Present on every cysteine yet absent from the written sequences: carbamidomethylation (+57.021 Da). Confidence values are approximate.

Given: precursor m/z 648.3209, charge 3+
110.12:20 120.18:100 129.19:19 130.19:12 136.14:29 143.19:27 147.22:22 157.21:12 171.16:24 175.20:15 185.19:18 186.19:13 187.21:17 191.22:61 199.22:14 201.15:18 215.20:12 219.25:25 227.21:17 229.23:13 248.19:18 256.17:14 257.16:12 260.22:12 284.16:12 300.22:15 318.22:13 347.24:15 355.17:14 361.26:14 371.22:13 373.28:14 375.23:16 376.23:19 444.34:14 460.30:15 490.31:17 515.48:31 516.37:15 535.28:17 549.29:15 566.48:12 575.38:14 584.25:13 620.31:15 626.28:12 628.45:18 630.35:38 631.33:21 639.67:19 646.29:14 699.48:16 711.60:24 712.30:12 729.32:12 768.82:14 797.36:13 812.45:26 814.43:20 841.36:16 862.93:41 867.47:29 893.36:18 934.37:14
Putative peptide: AFTSEEFTHFLE[Methyl]ELTK (70%); AFTSEEFTHFLEE[Methyl]LTK (5%)
Assigned peaks (top candidate):
  110.12 imm. H
  120.18 imm. F
  129.19 y1-H2O
  147.22 y1
  191.22 a2
  201.15 b2-H2O
  219.25 b2
  248.19 y2
  361.26 y3
  490.31 y4
  566.48 y9^2
  812.45 b7 or y13^2
  862.93 y14^2

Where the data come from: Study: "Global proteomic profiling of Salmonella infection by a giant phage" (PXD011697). The sample under study is from Salmonella phage SPN3US. The sample: material: cells; medium: M9CA medium with glucose. Enzymatic digestion was performed using trypsin. Tandem mass spectra were obtained on Orbitrap Fusion Lumos. Low-resolution MS/MS; allow 0.5 m/z on fragment masses.